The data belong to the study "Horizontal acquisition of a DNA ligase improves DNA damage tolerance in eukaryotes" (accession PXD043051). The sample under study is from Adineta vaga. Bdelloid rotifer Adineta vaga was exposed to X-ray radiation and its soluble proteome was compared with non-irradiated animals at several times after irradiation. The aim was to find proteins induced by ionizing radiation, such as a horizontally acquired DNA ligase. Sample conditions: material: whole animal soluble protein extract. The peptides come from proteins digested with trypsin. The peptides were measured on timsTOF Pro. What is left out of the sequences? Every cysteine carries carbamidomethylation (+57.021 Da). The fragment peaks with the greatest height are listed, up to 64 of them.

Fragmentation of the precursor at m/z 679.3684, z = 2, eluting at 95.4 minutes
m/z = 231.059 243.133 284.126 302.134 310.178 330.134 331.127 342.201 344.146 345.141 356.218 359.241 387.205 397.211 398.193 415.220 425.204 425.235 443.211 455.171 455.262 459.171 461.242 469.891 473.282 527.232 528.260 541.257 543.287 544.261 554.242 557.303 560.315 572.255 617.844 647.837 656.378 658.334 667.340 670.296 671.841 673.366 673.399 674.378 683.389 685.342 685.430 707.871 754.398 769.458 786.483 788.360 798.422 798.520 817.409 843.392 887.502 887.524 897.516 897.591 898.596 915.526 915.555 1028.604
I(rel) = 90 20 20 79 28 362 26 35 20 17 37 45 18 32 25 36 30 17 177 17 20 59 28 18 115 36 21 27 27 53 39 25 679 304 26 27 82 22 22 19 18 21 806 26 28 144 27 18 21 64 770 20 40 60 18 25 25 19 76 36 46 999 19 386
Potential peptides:
  DDVIELISNALR - secure, 99%
PTMs: none | Molecular formula: C58H100N16O21 | Calculated mass: 1356.7249 Da | Mass error: -1.9 ppm | Intensity explained: 85% | Precursor neutral mass: 1356.722 Da
Assignments: y3 (359.241); y4 (473.282); y5 (560.315); y6 (673.399); y7 (786.483); y8 (915.526); y9 (1028.604); b2 (231.059); b3 (330.134); b4 (443.211); b5 (572.255); b6 (685.342); b7 (798.422); y5-NH3 (543.287); y6-NH3 (656.378); y7-NH3 (769.458); y8-H2O (897.516); b4-H2O (425.204); b5-H2O (554.242); a3 (302.134); a4 (415.220); a5 (544.261); int IE (243.133); int VIE (342.201); int IEL (356.218)